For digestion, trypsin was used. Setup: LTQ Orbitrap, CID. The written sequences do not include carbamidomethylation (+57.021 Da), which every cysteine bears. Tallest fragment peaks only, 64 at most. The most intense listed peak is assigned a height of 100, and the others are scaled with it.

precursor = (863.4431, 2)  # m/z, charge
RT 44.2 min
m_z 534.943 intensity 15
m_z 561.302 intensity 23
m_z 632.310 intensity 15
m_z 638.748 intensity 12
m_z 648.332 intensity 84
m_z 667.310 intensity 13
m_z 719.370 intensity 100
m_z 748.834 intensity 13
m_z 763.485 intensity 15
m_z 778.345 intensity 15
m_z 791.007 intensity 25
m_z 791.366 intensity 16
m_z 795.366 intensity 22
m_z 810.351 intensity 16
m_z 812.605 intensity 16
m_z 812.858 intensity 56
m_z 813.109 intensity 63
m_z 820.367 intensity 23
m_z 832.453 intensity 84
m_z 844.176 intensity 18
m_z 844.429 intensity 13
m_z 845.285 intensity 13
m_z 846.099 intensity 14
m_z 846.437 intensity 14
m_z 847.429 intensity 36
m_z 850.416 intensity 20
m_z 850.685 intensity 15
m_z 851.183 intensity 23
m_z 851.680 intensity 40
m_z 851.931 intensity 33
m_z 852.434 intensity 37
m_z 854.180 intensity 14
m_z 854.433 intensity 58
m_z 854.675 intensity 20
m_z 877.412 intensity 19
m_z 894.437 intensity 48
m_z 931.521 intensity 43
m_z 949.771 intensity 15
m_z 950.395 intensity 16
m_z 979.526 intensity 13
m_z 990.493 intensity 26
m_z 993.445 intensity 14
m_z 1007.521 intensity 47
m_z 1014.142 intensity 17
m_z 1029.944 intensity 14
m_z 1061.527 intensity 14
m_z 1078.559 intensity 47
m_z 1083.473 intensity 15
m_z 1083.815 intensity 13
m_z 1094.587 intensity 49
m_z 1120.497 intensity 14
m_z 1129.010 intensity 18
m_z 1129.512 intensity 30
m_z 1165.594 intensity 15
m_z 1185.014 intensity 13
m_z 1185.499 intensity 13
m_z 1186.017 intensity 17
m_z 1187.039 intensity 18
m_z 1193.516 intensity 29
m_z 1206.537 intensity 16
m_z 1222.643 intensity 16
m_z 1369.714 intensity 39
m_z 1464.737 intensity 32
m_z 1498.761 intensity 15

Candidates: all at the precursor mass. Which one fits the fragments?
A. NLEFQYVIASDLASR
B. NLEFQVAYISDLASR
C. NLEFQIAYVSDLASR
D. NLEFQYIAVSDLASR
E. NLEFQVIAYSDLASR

It's A: NLEFQYVIASDLASR. Counting the matched b and y ions gives 16 for A, 10 for B, 10 for C, 12 for D and 10 for E.

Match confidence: confident, 99%
Peak annotations:
561.302	y5
632.310	b5
648.332	y6
719.370	y7
778.345	b6-NH3
795.366	b6
832.453	y8
854.433	p-H2O^2
877.412	b7-NH3
894.437	b7
931.521	y9
979.526	a8
990.493	b8-NH3
1007.521	b8
1061.527	b9-NH3
1078.559	b9
1094.587	y10
1165.594	b10
1222.643	y11
1369.714	y12
1464.737	b13
1498.761	y13